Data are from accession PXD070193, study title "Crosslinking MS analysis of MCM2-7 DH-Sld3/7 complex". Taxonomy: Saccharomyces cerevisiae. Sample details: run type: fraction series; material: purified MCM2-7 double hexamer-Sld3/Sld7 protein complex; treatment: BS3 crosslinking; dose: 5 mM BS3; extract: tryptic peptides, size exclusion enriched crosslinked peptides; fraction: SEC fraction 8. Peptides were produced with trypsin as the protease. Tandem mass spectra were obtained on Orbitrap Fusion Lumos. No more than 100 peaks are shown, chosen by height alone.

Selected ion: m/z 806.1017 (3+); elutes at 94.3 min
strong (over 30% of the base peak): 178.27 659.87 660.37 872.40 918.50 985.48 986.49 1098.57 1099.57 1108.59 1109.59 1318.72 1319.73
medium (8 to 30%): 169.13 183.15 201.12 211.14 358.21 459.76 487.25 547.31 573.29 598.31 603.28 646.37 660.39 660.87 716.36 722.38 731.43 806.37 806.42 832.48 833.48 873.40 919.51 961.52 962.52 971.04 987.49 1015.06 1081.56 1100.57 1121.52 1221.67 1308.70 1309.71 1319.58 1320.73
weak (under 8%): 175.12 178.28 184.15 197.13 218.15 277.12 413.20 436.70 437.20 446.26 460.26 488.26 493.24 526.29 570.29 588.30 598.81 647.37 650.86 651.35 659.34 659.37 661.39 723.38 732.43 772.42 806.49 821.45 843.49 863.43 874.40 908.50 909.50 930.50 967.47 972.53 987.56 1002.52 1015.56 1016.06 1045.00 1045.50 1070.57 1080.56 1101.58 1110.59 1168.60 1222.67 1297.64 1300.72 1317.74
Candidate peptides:
* KLSDEPSDIIPLFETAITQ[Deamidated]VAK (prob. 0.98)
Mods: deamidation on Q19 | Elemental formula: C109H178N24O37 | Monoisotopic mass: 2415.2785 Da | Mass error: +2.0 ppm | Explained intensity: 70% | Bond coverage: 13 of 21 | Protein: Minichromosome maintenance protein 5 (MCM5, P29496) | Location: 78-99 | Protein's organism: Saccharomyces cerevisiae | Neutral mass: 2415.283 Da
Annotated peaks: 1098.57 b10; 985.48 b9; 1318.72 y12; 1099.57 b10 isotope; 659.87 y12++; 1108.59 y10; 872.40 b8; 1319.73 y12 isotope; 986.49 b9 isotope; 660.37 y12++ isotope; 1109.59 y10 isotope; 961.52 y9; 183.15 IP-CO internal; 832.48 y8; 873.40 b8 isotope; 1100.57 b10 2nd isotope; 1320.73 y12 2nd isotope; 211.14 IP internal; 487.25 PLFE internal; 731.43 y7; 987.49 b9 2nd isotope; 962.52 y9 isotope; 660.87 y12++ 2nd isotope; 660.39 y6; 547.31 y5; 833.48 y8 isotope; 1308.70 b12; 598.31 b11++; 573.29 b5; 1221.67 y11; 358.21 PLF internal; 1081.56 b10-H2O isotope; 201.12 y2-NH3; 1309.71 b12 isotope; 1110.59 y10 2nd isotope; 277.12 FE internal; 659.34 PLFETA internal; 732.43 y7 isotope; 1070.57 a10; 413.20 PSDI internal; 1080.56 b10-H2O; 661.39 y6 isotope; 1222.67 y11 isotope; 1101.58 b10 3rd isotope; 821.45 y15-H2O++; 650.86 y12-H2O++; 1300.72 y12-H2O; 598.81 b11++ isotope; 446.26 y4; 436.70 b8++; 588.30 PLFET internal; 218.15 y2; 493.24 b9++; 967.47 b9-H2O; 437.20 b8++ isotope; 874.40 b8 2nd isotope; 526.29 PSDII internal; 488.26 PLFE internal isotope; 184.15 IP-CO internal isotope